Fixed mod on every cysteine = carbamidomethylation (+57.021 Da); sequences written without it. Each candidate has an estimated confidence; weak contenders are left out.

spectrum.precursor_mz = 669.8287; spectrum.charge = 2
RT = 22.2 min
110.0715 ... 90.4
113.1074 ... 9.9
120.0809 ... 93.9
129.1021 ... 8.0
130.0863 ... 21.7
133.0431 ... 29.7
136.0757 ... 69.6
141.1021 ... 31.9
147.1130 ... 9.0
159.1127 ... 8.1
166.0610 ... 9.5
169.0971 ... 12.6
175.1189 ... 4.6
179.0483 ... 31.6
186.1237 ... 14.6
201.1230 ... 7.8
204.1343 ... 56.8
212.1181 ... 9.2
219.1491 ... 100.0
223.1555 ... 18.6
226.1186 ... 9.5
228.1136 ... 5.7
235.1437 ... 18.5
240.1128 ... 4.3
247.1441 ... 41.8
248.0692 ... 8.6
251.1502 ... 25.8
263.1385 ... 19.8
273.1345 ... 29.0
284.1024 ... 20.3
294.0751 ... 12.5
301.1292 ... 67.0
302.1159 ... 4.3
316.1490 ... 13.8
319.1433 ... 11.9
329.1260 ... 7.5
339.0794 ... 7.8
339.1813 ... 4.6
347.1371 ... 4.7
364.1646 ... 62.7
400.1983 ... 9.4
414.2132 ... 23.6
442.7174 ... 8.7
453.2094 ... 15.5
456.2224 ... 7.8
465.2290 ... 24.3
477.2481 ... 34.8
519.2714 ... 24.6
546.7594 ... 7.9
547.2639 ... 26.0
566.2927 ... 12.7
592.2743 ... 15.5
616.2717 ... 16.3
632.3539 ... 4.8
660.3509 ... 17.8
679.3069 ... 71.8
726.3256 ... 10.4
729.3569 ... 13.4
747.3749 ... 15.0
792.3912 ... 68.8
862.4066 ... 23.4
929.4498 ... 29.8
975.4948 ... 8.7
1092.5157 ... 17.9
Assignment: unidentified
Observed mass: 1337.643 Da

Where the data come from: Organism: Homo sapiens. Sample conditions: material: sputum. Digestion was done with trypsin. MS instrument: Q Exactive HF.